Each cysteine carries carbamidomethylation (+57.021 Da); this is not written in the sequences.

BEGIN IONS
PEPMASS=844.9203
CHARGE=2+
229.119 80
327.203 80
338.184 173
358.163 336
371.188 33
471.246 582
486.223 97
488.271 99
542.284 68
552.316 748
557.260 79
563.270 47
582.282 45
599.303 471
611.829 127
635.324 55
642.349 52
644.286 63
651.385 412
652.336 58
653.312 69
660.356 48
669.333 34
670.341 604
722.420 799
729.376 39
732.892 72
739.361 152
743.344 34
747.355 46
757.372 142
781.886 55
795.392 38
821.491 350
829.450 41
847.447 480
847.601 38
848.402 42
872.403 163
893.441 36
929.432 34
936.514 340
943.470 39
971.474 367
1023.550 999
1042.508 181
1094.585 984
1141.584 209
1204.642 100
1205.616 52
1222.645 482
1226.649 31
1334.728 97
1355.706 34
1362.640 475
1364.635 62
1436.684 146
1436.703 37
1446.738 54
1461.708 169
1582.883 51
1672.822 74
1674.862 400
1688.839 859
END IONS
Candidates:
1. VQVPNMQDKTEWK[hydroxyisobutyryl]	tentative
Precursor neutral mass: 1687.826 Da
Annotation:
  327.203 b3
  669.333 b6
  795.392 y12^2
  1141.584 b10
  1362.640 y10
  1461.708 y11
  1688.839 precursor

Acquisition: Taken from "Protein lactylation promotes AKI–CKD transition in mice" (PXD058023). Biological source: Mus musculus. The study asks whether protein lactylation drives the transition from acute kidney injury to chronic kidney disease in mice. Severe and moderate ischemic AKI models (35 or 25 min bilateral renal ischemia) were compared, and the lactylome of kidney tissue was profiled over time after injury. Kidney tissue ground in liquid nitrogen and lysed in 8 M urea with deacetylase inhibitors (NAM, TSA). Proteins reduced with DTT, alkylated with iodoacetamide and digested with trypsin. Lactyl-lysine peptides enriched, analysed by LC-MS/MS on a timsTOF Pro. Sample conditions: material: kidney. Proteins were subjected to digestion with trypsin. What were the spectra measured on? timsTOF Pro. The software merged each recognised isotope cluster into one peak at charge 1.